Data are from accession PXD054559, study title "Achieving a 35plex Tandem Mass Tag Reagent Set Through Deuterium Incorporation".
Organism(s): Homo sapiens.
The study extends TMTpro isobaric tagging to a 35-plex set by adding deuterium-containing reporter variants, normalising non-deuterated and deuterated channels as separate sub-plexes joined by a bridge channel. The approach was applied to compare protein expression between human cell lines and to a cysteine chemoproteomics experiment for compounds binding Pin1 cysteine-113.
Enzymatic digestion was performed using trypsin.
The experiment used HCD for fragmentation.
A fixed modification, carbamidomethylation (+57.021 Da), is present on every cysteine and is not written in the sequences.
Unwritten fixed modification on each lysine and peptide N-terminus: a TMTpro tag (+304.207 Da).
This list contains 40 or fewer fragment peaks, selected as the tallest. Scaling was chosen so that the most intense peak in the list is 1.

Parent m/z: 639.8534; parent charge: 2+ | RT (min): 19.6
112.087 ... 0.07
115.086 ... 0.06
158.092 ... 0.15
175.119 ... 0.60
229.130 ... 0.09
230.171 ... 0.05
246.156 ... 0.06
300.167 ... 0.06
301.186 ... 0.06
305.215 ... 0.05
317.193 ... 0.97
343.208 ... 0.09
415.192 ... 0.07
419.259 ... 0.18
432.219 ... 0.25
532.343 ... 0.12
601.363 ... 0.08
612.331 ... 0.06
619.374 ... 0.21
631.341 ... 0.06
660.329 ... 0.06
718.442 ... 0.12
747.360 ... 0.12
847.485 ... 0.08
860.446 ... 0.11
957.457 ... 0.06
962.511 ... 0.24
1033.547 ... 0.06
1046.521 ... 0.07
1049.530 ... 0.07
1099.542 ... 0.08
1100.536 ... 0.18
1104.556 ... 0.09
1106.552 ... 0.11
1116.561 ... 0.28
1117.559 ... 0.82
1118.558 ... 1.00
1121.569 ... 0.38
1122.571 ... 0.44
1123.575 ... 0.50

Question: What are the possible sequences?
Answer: NLSVEDAAR
Probability correct: 99%

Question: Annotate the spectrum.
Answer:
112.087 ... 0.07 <immonium R-NH3>
115.086 ... 0.06 <?>
158.092 ... 0.15 <y1-NH3>
175.119 ... 0.60 <y1>
229.130 ... 0.09 <y2-NH3>
230.171 ... 0.05 <?>
246.156 ... 0.06 <y2>
300.167 ... 0.06 <y3-NH3>
301.186 ... 0.06 <?>
305.215 ... 0.05 <tag ion>
317.193 ... 0.97 <y3>
343.208 ... 0.09 <?>
415.192 ... 0.07 <y4-NH3>
419.259 ... 0.18 <b1>
432.219 ... 0.25 <y4>
532.343 ... 0.12 <b2>
601.363 ... 0.08 <b3-H2O>
612.331 ... 0.06 <?>
619.374 ... 0.21 <b3>
631.341 ... 0.06 <precursor-NH3++>
660.329 ... 0.06 <y6>
718.442 ... 0.12 <b4>
747.360 ... 0.12 <y7>
847.485 ... 0.08 <b5>
860.446 ... 0.11 <y8>
957.457 ... 0.06 <?>
962.511 ... 0.24 <b6>
1033.547 ... 0.06 <b7>
1046.521 ... 0.07 <?>
1049.530 ... 0.07 <?>
1099.542 ... 0.08 <?>
1100.536 ... 0.18 <?>
1104.556 ... 0.09 <?>
1106.552 ... 0.11 <?>
1116.561 ... 0.28 <?>
1117.559 ... 0.82 <?>
1118.558 ... 1.00 <?>
1121.569 ... 0.38 <?>
1122.571 ... 0.44 <?>
1123.575 ... 0.50 <?>

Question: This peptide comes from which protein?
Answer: Catalase (CAT, P04040), residues 244 to 252 (shared; other genes: 1).